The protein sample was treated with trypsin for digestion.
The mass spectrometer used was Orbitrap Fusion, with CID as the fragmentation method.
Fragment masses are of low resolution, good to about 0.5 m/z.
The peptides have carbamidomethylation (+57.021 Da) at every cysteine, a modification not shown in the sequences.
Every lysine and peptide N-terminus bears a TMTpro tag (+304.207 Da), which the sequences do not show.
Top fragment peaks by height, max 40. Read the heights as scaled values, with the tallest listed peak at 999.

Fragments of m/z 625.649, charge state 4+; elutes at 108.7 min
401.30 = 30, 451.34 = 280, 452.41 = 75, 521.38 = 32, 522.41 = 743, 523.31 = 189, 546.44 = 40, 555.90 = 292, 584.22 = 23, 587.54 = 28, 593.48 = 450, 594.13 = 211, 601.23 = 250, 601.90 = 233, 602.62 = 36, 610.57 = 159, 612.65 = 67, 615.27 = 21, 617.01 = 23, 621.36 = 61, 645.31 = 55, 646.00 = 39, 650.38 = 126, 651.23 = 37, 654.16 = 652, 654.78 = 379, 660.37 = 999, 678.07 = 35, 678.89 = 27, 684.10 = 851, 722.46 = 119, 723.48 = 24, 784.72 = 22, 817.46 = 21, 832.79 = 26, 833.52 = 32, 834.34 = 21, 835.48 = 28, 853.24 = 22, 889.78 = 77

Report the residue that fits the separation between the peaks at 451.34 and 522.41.
The interval measures 71.07 and matches alanine (A), residue mass 71.04.

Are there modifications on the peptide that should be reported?
No modification to report.

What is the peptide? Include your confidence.
DIVHKPGPIVLTVAK, probability 0.99

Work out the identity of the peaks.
{"451.34": "y1", "522.41": "y2", "722.46": "y4", "835.48": "y5", "555.90": "b10+++", "889.78": "b11++", "593.48": "b11+++", "660.37": "b13+++", "684.10": "b14+++", "601.23": "y9++ or b5++", "650.38": "y10++ or b6++", "452.41": "y1 isotope", "523.31": "y2 isotope", "723.48": "y4 isotope"}